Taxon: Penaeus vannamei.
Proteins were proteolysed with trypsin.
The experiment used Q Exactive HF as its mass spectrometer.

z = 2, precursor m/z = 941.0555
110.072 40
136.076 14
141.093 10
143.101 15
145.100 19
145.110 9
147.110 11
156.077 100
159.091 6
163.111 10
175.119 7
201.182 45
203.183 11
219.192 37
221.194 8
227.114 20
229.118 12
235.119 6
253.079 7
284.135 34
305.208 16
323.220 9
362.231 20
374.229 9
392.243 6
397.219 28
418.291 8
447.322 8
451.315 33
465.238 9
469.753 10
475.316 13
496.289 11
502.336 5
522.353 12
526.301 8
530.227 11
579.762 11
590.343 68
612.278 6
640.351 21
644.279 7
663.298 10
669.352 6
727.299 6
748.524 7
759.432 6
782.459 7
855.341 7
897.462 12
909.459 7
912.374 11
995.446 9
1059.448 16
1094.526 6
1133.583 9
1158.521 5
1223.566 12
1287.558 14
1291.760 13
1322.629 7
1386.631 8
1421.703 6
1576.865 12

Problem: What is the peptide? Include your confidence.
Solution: (itraq8)-GIDPMSLDLLAK(itraq8), confident, 99%

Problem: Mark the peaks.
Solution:
362.231: b(1)
447.322: a(2)
451.315: y(1)
475.316: b(2)
522.353: y(2)
590.343: b(3)
748.524: y(4)
1133.583: b(8)
1291.760: y(9)

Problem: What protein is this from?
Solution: T-complex protein 1 subunit zeta (C7M84_002812, A0A423TPV2), residues 531 to 542.

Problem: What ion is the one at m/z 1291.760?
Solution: The identity of the m/z 1291.760 peak is y(9): the last 9 residues (PMSLDLLAK), charge 1+.

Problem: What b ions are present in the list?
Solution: b1, b2, b3 and b8.

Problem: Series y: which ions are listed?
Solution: y1, y2, y4 and y9.